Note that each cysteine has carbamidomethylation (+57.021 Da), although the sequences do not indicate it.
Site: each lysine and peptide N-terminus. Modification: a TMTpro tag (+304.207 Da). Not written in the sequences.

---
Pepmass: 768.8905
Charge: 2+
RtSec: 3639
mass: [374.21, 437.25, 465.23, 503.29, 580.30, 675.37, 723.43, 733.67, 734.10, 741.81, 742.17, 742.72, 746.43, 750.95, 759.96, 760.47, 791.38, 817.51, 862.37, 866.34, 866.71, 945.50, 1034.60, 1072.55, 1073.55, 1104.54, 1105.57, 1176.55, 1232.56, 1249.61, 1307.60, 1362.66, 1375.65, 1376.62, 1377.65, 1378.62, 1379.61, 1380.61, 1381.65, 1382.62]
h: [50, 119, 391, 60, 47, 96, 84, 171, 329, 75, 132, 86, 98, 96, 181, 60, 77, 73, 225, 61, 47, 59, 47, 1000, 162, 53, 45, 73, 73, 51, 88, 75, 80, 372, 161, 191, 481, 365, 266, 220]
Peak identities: 791.38 -> y6+ | 862.37 -> y7+ | 1072.55 -> y9+ | 465.23 -> b1+ | 675.37 -> b3+ | 746.43 -> b4+ | 817.51 -> b5+ | 945.50 -> b6+ | 1105.57 -> b7+ | 1176.55 -> b8+ | 1362.66 -> b9+ | 437.25 -> a1+ | 759.96 -> precursor-H2O++ | 1073.55 -> y9+ isotope
Best match: CPIAAQCAWR
How sure: almost certain
Elemental formula: C60[13C]7H106N18[15N]2O17S2; Calculated mass: 1535.7662 Da; Precursor error: +0.2 ppm; Bonds covered: 8 of 9; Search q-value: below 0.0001; Organism: Streptomyces formicae; Precursor neutral mass: 1535.766 Da; Stretches of unproven order: P2-I3

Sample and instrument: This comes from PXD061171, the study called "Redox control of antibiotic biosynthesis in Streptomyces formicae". The sample was obtained from Streptomyces formicae. Recorded for this sample: material: whole-cell biomass; medium: SFM agar; time: 5 days growth. Digested with trypsin. MS instrument: Orbitrap Eclipse | fragmentation: CID. The fragment scans are low resolution (about ±0.5 m/z).